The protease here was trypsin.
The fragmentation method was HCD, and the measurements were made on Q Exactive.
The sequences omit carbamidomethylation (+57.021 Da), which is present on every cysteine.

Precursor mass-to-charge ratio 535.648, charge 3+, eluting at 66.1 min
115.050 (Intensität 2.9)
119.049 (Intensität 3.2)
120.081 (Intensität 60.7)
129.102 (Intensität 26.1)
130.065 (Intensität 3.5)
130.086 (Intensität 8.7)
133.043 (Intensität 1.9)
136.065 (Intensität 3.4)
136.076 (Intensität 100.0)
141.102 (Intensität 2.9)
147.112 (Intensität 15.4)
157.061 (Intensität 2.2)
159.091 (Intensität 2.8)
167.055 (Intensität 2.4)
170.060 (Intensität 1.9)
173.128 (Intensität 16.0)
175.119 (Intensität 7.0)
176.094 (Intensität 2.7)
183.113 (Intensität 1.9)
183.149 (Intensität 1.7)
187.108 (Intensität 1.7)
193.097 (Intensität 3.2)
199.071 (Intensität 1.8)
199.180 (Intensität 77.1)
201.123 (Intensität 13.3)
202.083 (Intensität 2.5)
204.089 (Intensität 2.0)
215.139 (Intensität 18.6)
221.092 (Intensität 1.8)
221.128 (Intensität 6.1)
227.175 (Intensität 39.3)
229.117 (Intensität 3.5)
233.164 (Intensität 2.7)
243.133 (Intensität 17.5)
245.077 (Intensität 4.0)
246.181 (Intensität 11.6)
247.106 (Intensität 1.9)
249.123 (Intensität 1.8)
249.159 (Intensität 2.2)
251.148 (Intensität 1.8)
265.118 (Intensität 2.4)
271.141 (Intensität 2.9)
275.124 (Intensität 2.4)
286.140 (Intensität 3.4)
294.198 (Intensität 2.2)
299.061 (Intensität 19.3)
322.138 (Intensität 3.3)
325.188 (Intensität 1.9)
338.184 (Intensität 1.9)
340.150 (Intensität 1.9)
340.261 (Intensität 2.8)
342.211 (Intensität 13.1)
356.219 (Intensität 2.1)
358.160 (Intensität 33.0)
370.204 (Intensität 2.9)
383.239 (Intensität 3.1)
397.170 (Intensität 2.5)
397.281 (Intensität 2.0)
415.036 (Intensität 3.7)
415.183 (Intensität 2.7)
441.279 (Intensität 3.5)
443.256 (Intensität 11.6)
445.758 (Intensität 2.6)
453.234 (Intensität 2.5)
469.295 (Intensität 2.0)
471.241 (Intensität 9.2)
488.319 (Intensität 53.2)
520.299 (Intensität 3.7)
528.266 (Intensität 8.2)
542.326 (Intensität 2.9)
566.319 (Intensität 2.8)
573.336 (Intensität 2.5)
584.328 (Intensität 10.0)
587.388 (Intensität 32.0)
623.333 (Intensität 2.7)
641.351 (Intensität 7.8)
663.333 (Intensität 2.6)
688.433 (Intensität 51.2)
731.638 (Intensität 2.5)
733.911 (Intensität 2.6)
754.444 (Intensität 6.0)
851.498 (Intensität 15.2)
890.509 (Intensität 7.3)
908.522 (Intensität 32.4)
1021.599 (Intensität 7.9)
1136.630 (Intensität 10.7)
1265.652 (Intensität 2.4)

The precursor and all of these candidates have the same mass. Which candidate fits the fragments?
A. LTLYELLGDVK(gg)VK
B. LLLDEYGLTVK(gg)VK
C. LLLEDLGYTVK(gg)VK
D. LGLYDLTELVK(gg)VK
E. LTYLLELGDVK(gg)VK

Choose C, LLLEDLGYTVK(gg)VK.

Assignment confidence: 99%
Annotation:
- 147.112: y1
- 246.181: y2
- 488.319: y3
- 587.388: y4
- 294.198: y4++
- 688.433: y5
- 851.498: y6
- 908.522: y7
- 1021.599: y8
- 1136.630: y9
- 227.175: b2
- 340.261: b3
- 469.295: b4
- 584.328: b5
- 754.444: b7
- 129.102: y1-H2O
- 130.086: y1-NH3
- 890.509: y7-H2O
- 445.758: y7-H2O++
- 566.319: b5-H2O
- 199.180: a2
- 173.128: int. TV-CO
- 183.113: int. TV-H2O
- 193.097: int. GY-CO
- 201.123: int. TV
- 215.139: int. LE-CO
- 221.092: int. GY
- 229.117: int. DL
- 243.133: int. LE
- 245.077: int. ED
- 247.106: int. YT-H2O
- 265.118: int. YT
- 286.140: int. DLG
- 322.138: int. GYT
- 340.150: int. LED-H2O
- 342.211: int. VK(gg)
- 356.219: int. LLE
- 358.160: int. LED
- 415.183: int. EDLG
- 441.279: int. VK(gg)V
- 471.241: int. LLED
- 542.326: int. TVK(gg)V
- 136.076: immonium Y